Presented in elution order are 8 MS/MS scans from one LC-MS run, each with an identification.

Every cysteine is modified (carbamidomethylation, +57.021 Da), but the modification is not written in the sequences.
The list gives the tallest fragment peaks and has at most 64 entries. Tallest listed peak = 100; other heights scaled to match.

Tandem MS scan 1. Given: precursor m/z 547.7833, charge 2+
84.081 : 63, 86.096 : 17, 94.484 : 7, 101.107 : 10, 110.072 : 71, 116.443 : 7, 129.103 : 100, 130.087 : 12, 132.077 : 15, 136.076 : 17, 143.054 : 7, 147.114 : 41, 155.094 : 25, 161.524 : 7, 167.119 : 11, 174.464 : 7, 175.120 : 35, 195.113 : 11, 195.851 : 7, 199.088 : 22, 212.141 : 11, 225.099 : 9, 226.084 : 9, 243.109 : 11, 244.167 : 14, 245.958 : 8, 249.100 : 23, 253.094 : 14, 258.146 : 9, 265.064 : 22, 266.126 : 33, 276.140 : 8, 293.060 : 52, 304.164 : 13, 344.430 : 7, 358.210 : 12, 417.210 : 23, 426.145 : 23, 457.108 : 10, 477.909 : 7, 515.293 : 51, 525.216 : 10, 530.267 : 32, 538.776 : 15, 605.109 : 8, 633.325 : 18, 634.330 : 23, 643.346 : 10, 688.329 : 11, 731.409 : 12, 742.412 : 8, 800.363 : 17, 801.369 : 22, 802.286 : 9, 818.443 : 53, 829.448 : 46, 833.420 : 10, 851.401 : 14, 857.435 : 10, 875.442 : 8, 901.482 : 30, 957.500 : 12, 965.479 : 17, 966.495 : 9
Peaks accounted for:
y(1): 147.11
y(2): 244.17
y(3): 358.21
y(5): 530.27
y(6): 643.35
y(7): 742.41
y(8): 829.45
y(9): 957.50
b(2): 266.13
b(8): 851.40
y(1)-18: 129.10
y(1)-17: 130.09
b(2)-17: 249.10
parent-18^2: 538.78
immonium K-17: 84.08
immonium L/I: 86.10
immonium K: 101.11
immonium H: 110.07
Candidate: HQSVIGDNPK (confident, 99%)
Probable second peptide in the scan: KM[Oxidation]SGTIGVER [z=2] - y(1) 175.12, b(2) 276.14, y(2) 304.16, b(6) 634.33, y(7) 731.41, y(8) 818.44, y(9) 965.48

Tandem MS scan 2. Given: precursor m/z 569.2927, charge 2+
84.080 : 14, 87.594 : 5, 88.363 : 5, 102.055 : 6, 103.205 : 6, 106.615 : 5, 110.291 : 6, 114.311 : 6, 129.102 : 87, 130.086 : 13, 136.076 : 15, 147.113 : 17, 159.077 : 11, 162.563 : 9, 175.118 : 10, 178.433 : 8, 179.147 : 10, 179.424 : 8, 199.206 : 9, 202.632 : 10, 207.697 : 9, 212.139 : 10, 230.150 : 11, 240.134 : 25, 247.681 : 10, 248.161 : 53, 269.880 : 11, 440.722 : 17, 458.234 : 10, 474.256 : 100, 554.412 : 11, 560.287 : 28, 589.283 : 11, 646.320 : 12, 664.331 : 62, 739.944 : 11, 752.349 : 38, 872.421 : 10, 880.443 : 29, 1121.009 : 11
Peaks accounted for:
y(1): 147.11
y(2): 248.16
y(4): 474.26
y(5): 589.28
y(6): 752.35
y(7): 880.44
y(7)^2: 440.72
b(2): 159.08
b(6): 664.33
y(1)-18: 129.10
y(1)-17: 130.09
b(3)-18: 240.13
b(6)-18: 646.32
b(8)-18: 872.42
a(3): 230.15
parent-18^2: 560.29
immonium K-17: 84.08
immonium E: 102.06
immonium Y: 136.08
Candidate: GTVKYDPETK (confident, 99%)

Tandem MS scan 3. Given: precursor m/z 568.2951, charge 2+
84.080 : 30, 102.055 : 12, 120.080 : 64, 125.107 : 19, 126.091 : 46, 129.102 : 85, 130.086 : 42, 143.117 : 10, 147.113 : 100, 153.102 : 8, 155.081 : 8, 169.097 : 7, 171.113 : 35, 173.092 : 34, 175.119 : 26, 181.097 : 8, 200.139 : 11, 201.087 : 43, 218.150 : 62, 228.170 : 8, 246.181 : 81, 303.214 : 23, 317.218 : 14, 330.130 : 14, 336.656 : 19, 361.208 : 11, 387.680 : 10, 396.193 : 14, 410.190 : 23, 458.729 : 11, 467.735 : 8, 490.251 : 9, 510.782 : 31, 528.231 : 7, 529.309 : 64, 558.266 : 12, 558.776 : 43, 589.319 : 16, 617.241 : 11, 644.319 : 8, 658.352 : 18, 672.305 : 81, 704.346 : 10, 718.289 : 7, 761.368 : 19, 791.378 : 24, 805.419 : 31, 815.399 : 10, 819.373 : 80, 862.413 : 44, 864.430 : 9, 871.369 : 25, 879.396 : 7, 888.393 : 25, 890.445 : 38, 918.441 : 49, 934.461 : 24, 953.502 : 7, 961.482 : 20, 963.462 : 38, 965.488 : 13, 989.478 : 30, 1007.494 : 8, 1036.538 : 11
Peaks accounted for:
y(1): 147.11
y(2): 218.15
y(3): 317.22
y(9)^2: 510.78
b(5): 558.27
b(6): 672.31
b(6)^2: 336.66
b(7): 819.37
b(7)^2: 410.19
b(8): 918.44
b(9): 989.48
y(1)-18: 129.10
y(1)-17: 130.09
y(2)-18: 200.14
a(7): 791.38
a(8): 890.45
a(9): 961.48
immonium K-17: 84.08
immonium F: 120.08
Candidate: DRASQNFVAK (confident, 99%)
Probable second peptide in the scan: AEEFEPEKR [z=2] - y(1) 175.12, b(2) 201.09, y(2) 303.21, b(3) 330.13, y(4) 529.31, y(5) 658.35, y(6) 805.42, y(7) 934.46

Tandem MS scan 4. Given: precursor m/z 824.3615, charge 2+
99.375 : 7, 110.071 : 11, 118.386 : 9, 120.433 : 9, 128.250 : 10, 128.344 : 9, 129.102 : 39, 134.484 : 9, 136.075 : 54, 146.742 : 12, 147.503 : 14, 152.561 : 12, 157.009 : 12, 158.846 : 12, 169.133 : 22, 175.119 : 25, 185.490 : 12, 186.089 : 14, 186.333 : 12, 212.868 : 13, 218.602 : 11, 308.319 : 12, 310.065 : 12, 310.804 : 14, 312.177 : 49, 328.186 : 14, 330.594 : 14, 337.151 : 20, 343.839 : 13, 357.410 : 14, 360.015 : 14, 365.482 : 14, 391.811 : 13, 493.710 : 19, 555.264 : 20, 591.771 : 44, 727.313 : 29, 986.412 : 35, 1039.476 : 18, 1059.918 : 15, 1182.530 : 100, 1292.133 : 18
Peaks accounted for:
y(1): 175.12
y(2): 312.18
y(4): 555.26
y(6): 727.31
y(8): 986.41
y(8)^2: 493.71
y(10): 1182.53
y(10)^2: 591.77
immonium H: 110.07
immonium Y: 136.08
Candidate: SGGYTPVCVGDQDHR (probable, 90%)

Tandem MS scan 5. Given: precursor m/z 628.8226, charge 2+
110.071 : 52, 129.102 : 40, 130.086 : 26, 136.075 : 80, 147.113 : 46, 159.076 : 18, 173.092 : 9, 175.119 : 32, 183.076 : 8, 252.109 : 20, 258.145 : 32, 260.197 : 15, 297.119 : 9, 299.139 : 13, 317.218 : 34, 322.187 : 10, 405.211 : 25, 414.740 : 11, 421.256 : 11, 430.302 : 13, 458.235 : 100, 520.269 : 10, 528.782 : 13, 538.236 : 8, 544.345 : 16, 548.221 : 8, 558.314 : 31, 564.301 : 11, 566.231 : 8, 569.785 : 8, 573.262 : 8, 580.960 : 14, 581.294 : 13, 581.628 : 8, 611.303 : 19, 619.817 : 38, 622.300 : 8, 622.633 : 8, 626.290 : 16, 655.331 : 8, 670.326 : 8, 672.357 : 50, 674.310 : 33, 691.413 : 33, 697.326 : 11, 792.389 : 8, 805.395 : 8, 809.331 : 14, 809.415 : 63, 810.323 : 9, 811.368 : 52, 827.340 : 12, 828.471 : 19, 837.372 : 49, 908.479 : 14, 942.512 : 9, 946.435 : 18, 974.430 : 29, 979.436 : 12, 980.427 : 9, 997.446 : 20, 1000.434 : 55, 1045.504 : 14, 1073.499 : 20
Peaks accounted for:
y(1): 147.11
y(2): 260.20
y(3): 317.22
y(4): 430.30
y(5): 544.35
y(6): 691.41
y(7): 828.47
y(7)^2: 414.74
y(8): 942.51
y(9)^2: 528.78
y(10)^2: 564.30
b(5): 566.23
b(7): 827.34
b(9): 997.45
y(1)-18: 129.10
y(1)-17: 130.09
y(9)-17^2: 520.27
b(2)-18: 183.08
b(3)-18: 297.12
b(5)-18: 548.22
b(7)-18: 809.33
b(7)-17: 810.32
b(9)-18: 979.44
b(9)-17: 980.43
a(2): 173.09
a(5): 538.24
parent-18^2: 619.82
immonium H: 110.07
Candidate: EANNHFNIGLK (confident, 99%)
Probable second peptide in the scan: TGVYYTDPADR [z=2] - b(2) 159.08, y(1) 175.12, b(3) 258.15, y(4) 458.24, y(5) 573.26, y(6) 674.31, y(7) 837.37, y(8) 1000.43

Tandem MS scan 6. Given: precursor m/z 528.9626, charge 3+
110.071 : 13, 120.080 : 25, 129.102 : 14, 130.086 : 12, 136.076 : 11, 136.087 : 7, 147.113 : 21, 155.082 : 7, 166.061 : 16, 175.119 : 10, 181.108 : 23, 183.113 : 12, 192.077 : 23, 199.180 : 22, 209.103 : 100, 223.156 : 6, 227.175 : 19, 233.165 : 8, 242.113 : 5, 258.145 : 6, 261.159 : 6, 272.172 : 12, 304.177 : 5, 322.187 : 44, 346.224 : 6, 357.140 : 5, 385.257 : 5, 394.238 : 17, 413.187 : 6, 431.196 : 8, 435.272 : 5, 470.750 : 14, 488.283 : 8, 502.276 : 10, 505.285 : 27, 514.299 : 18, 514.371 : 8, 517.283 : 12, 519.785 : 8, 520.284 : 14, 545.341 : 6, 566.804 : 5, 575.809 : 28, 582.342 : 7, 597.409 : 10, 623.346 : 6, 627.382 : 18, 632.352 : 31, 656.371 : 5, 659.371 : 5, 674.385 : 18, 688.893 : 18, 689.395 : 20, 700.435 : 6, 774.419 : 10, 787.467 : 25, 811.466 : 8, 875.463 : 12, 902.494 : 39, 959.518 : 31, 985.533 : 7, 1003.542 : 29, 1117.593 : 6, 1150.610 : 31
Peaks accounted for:
y(1): 147.11
y(4): 545.34
y(5): 674.39
y(6): 787.47
y(6)^2: 394.24
y(7): 902.49
y(8): 1003.54
y(8)^2: 502.28
y(9): 1150.61
y(9)^2: 575.81
y(10)^2: 632.35
y(11)^2: 688.89
y(12)^3: 505.29
b(2): 209.10
b(3): 322.19
b(4): 435.27
b(5): 582.34
y(1)-18: 129.10
y(1)-17: 130.09
y(2)-18: 258.15
y(5)-18: 656.37
y(8)-18: 985.53
y(9)-18^2: 566.80
y(10)-18^2: 623.35
b(3)-18: 304.18
a(2): 181.11
internal LL-28: 199.18
internal LL: 227.18
internal LF-28: 233.17
internal LF: 261.16
immonium H: 110.07
immonium F: 120.08
y(11)^2 M+1: 689.40
Candidate: AHLLFTDLERLEK (confident, 99%)

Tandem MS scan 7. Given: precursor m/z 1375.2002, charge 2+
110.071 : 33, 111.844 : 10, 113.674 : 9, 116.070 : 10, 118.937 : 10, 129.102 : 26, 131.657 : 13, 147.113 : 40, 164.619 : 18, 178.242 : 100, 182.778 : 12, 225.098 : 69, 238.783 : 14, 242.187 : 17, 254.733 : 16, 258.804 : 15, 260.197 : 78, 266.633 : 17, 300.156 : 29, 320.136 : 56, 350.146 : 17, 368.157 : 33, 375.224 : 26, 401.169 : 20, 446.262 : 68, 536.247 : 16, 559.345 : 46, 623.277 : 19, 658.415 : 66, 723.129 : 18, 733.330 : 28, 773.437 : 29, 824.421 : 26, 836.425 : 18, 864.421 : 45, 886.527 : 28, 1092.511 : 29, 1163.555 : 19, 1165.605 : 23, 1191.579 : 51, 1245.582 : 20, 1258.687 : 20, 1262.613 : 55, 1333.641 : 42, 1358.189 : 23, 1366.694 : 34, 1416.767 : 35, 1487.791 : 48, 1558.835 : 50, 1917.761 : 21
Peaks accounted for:
y(1): 147.11
y(2): 260.20
y(3): 375.22
y(4): 446.26
y(5): 559.35
y(6): 658.42
y(7): 773.44
y(8): 886.53
y(12): 1258.69
y(14): 1416.77
y(15): 1487.79
y(16): 1558.84
b(2): 225.10
b(6): 623.28
b(8): 864.42
b(10): 1092.51
b(11): 1191.58
b(12): 1262.61
b(13): 1333.64
y(1)-18: 129.10
y(2)-18: 242.19
b(7)-18: 733.33
b(12)-17: 1245.58
a(8): 836.43
parent-17^2: 1366.69
internal LAD: 300.16
internal GDLD: 401.17
immonium H: 110.07
Candidate: HSEPATQINNVAAGTSLGDLDVLADLK (confident, 99%)

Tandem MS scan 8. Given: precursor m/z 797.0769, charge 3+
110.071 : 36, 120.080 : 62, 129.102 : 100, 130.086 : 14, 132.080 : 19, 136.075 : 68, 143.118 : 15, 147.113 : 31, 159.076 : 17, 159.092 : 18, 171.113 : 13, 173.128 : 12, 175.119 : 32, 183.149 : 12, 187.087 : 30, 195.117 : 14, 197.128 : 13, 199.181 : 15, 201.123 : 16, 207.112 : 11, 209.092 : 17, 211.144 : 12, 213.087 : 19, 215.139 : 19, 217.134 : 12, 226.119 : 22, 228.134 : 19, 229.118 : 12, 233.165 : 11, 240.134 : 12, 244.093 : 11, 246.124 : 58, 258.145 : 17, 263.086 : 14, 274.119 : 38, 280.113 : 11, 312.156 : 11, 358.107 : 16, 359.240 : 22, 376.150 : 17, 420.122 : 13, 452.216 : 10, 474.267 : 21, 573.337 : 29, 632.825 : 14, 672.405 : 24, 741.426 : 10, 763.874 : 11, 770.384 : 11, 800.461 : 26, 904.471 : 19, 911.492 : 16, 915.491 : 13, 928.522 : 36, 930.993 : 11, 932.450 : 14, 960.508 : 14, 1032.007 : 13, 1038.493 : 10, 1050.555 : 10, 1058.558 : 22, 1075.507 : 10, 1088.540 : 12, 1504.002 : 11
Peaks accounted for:
y(1): 175.12
y(3): 359.24
y(4): 474.27
y(5): 573.34
y(6): 672.41
y(7): 800.46
y(8): 928.52
y(19)^2: 1058.56
b(2): 274.12
y(8)-17: 911.49
a(2): 246.12
internal PDY: 376.15
immonium Y: 136.08
immonium W: 159.09
Candidate: SWPDYKGGTIDQIQQVVDALR (probable, 90%)

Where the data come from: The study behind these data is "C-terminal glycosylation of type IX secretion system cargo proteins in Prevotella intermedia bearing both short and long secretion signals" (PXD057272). In terms of species, the sample is from Prevotella intermedia ATCC 25611 = DSM 20706. Sample details: strain: ATCC 25611; medium: brain-heart infusion and tryptic soy broth with hemin, vitamin K and cysteine; time: 24 h growth. Proteins were proteolysed with trypsin. Note that the instrument was Orbitrap Fusion Lumos.